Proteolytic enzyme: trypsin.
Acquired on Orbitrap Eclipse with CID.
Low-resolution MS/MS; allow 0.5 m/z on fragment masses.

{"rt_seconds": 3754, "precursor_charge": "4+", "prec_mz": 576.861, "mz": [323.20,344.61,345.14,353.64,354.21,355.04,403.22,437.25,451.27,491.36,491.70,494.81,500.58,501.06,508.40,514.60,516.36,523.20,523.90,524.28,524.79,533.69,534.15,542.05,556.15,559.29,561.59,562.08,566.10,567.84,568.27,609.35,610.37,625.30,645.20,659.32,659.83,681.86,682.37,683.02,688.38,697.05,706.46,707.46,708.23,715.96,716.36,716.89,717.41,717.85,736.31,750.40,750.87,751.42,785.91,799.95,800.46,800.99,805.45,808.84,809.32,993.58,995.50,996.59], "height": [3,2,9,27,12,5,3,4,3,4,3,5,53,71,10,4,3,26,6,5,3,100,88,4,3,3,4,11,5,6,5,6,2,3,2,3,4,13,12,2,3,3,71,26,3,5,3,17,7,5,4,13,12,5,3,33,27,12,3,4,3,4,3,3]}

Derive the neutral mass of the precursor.
2303.415 Da, where the mass equals 4 times (m/z − 1.00728).

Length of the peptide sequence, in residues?
The peptide is 13 residues long.

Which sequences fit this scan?
1. [TMTpro]-LK[TMTpro]QGDVIHVPTGK[TMTpro]	near certain

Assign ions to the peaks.
533.69 = b9+++; 706.46 = y4; 501.06 = b8+++; 799.95 = b9++; 353.64 = y4++; 707.46 = y4 isotope; 750.40 = b8++; 681.86 = b7++; 508.40 = y2; 609.35 = y3; 805.45 = y5; 451.27 = y1; 610.37 = y3 isotope